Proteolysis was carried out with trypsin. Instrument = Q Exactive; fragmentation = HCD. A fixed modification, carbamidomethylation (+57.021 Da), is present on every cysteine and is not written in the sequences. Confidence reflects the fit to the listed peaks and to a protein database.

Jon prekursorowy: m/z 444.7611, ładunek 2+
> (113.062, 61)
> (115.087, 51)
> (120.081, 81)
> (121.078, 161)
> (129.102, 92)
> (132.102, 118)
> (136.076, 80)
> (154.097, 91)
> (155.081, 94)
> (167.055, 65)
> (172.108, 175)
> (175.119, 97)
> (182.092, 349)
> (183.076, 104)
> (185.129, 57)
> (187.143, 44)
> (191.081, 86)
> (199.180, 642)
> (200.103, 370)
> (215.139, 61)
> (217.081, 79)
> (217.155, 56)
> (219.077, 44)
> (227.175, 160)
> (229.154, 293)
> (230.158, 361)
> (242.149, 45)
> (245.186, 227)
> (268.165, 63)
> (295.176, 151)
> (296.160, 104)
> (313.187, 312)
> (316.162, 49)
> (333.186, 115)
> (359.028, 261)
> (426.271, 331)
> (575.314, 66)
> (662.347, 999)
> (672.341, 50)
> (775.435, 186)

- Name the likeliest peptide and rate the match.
  ILSEITGR
How sure: 99%

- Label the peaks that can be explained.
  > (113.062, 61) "?"
> (115.087, 51) "?"
> (120.081, 81) "?"
> (121.078, 161) "?"
> (129.102, 92) "?"
> (132.102, 118) "?"
> (136.076, 80) "?"
> (154.097, 91) "?"
> (155.081, 94) "?"
> (167.055, 65) "?"
> (172.108, 175) "?"
> (175.119, 97) "y1"
> (182.092, 349) "?"
> (183.076, 104) "?"
> (185.129, 57) "?"
> (187.143, 44) "?"
> (191.081, 86) "?"
> (199.180, 642) "a2"
> (200.103, 370) "?"
> (215.139, 61) "?"
> (217.081, 79) "?"
> (217.155, 56) "?"
> (219.077, 44) "?"
> (227.175, 160) "b2"
> (229.154, 293) "?"
> (230.158, 361) "?"
> (242.149, 45) "?"
> (245.186, 227) "?"
> (268.165, 63) "?"
> (295.176, 151) "?"
> (296.160, 104) "?"
> (313.187, 312) "?"
> (316.162, 49) "y3-NH3"
> (333.186, 115) "y3"
> (359.028, 261) "?"
> (426.271, 331) "?"
> (575.314, 66) "y5"
> (662.347, 999) "y6"
> (672.341, 50) "?"
> (775.435, 186) "y7"

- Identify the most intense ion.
  The signal at m/z 662.347 corresponds to y6, namely the last 6 residues (SEITGR), charge 1+.

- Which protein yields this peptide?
  ATP-dependent Clp protease proteolytic subunit (PHYPA_008239, A0A2K1KLA7), residues 252 to 259 (not unique: other genes encoding it, 2).

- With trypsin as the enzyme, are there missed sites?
  None.

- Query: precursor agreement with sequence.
  Compared with the calculated m/z (444.7611), the error amounts to 0.0 ppm.